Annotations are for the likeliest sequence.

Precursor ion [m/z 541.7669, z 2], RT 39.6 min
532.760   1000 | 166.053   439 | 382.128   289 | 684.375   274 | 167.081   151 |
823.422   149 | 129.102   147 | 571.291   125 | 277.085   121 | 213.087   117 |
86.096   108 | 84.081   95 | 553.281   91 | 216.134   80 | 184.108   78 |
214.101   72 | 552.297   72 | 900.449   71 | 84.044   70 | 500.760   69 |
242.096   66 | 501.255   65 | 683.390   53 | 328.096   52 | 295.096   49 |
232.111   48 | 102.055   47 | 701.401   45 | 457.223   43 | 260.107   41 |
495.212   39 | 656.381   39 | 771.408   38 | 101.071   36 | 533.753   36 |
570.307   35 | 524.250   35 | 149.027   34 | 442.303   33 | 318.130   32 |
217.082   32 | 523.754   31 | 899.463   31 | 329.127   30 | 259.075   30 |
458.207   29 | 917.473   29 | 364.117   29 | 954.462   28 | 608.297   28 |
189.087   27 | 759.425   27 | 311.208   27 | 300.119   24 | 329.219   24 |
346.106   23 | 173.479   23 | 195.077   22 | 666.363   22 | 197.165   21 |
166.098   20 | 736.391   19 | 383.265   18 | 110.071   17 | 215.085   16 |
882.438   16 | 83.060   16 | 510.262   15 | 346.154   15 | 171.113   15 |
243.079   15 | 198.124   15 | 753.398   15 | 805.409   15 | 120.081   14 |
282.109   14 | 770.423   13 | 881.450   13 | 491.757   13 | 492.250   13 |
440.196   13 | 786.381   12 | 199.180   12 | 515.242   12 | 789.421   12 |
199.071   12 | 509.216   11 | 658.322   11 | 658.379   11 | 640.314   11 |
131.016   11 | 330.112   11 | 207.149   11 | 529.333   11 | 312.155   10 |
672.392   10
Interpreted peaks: {"E-H2O immonium": 84.044, "K-NH3 immonium": 84.081, "L/I immonium": 86.096, "a1": 101.071, "E immonium": 102.055, "y1": 166.053, "internal SE-CO": 189.087, "internal SK-H2O": 198.124, "internal SE-H2O": 199.071, "internal SK": 216.134, "internal SE": 217.082, "a2": 232.111, "b2-H2O": 242.096, "b2-NH3": 243.079, "b2": 260.107, "y2-H2O": 277.085, "y2": 295.096, "internal SKL-H2O": 311.208, "y3-CH4SO": 318.130, "b3-H2O": 329.127, "internal SKL": 329.219, "b3-NH3": 330.112, "y3-H2O": 364.117, "y3": 382.128, "internal SKLI": 442.303, "b4-H2O": 457.223, "b4-NH3": 458.207, "y4": 495.212, "p-H2O 2+": 532.760, "b5-H2O": 570.307, "b5-NH3": 571.291, "y5": 608.297, "y6-CH4SO": 672.392, "b6-H2O": 683.390, "b6-NH3": 684.375, "b6": 701.401, "y6": 736.391, "y7-CH4SO": 759.425, "b7-H2O": 770.423, "b7-NH3": 771.408, "y7-H2O": 805.409, "y7": 823.422, "b8-H2O": 899.463, "b8-NH3": 900.449, "b8": 917.473, "y8": 954.462}
Putative peptide: QMSKLISEM(ox), 99%
Calculated monoisotopic mass: 1081.5148 Da | Precursor mass error: +4.1 ppm | Explained intensity: 70% | Cleavages seen: 8 of 8 | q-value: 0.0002 | Neutral mass: 1081.519 Da | Order not shown by the fragments: none

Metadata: Sample from Homo sapiens. Sample details: run type: fraction series; strain: SK-N-MC expressing HLA-A*02:01; material: cells; health: Ewing sarcoma; treatment: interferon gamma; dose: 100 IU/mL; time: 24 h; extract: HLA class I peptides (bb7.2 immunoprecipitation); fraction: 1. There was no protease digestion in this experiment. Measured on Orbitrap Fusion (HCD).